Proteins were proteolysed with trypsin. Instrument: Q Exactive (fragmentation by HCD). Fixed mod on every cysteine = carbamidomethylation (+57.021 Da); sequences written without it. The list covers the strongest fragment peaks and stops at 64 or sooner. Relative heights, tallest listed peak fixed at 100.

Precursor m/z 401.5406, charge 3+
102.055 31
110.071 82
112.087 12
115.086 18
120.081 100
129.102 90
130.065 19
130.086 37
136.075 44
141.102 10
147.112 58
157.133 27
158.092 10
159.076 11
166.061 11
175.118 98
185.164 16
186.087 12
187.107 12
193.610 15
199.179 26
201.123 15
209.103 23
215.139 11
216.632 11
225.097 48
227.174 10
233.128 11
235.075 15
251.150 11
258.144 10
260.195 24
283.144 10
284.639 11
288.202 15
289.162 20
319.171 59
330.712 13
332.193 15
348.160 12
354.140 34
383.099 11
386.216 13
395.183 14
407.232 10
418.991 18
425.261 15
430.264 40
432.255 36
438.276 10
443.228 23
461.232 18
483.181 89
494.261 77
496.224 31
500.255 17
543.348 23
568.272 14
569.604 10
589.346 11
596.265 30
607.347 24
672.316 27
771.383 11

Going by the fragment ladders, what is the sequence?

A precursor at m/z 401.5406 with charge 3+ means a neutral mass of 1201.600 Da.

Reading the y ions from the C-terminus, with water plus a proton (19.018) as the start:
y1 147.112: +128.094 = K
y2 260.195: +113.083 = L/I
y3 407.232: +147.037 = M(+15.99)
y4 494.261: +87.029 = S
y5 607.347: +113.086 = L/I
From the last y ion to the intact peptide (MH+): 595.26 = a gap, not read here

The b ladder begins at 1.007 (a proton) and is read from the N-terminus:
b2 225.097: +224.090 = perhaps H + S (order unknown)
b3 354.140: +129.043 = E
b4 483.181: +129.041 = E
b5 596.265: +113.084 = L/I

Combined: [224.090 Da]EELLSM[Oxidation]LK. These steps give only the mass of each gap. L is written for L/I.

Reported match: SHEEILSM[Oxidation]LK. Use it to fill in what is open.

- SH: calculated 224.091, observed 224.090
Calculated mass 1201.601 Da; observed 1201.600 Da.

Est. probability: 99%
Assigned peaks:
imm(E) 102.055
imm(H) 110.071
y1-18 129.102
y1-17 130.086
y1 147.112
b2 225.097
y2 260.195
internal LSM[Oxidation] 348.160
b3 354.140
y3 407.232
y4-64 430.264
b4 483.181
y4 494.261
y5-64 543.348
a5 568.272
b5 596.265
y5 607.347